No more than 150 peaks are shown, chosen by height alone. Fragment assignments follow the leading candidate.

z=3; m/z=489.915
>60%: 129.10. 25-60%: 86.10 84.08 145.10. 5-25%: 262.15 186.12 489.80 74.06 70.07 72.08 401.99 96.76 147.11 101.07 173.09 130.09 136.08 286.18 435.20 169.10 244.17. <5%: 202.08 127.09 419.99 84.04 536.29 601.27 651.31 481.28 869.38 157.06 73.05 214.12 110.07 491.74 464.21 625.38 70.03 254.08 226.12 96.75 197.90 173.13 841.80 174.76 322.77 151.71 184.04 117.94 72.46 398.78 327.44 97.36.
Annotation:
| m/z | ion |
|---|---|
| 147.11 | y1 |
| 74.06 | y1^2 |
| 536.29 | y4 |
| 651.31 | y5 |
| 869.38 | y7 |
| 435.20 | y7^2 |
| 491.74 | y8^2 |
| 186.12 | b2 |
| 129.10 | y1-H2O |
| 130.09 | y1-NH3 |
| 169.10 | b2-NH3 |
| 72.08 | V immonium |
| 84.08 | K-NH3 immonium |
| 86.10 | L/I immonium |
ID: GKVNSIAM[Oxidation]DTC[Carbamidomethyl]KK
Confidence: very high, 99%
Competing matches: nothing close
Modified residues: oxidation on M8 and carbamidomethylation on C11
Chemical formula: C59H106N18O21S2
Calculated mass: 1466.7221 Da
Bonds covered: 6 of 12
Protein match: C-CAP/cofactor C-like domain-containing protein (TRIADDRAFT_63338, B3S128)
Residues: 328-340
Precursor neutral mass: 1466.723 Da
Order not shown by the fragments: G1-K2, V3-S5, A7-M8, T10-K12

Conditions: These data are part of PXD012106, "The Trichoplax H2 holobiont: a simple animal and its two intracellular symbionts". Sampled organism(s): Trichoplax sp. H2. The sample: material: whole animals. The protease here was trypsin. Spectra were acquired by HCD fragmentation; the instrument was Q Exactive.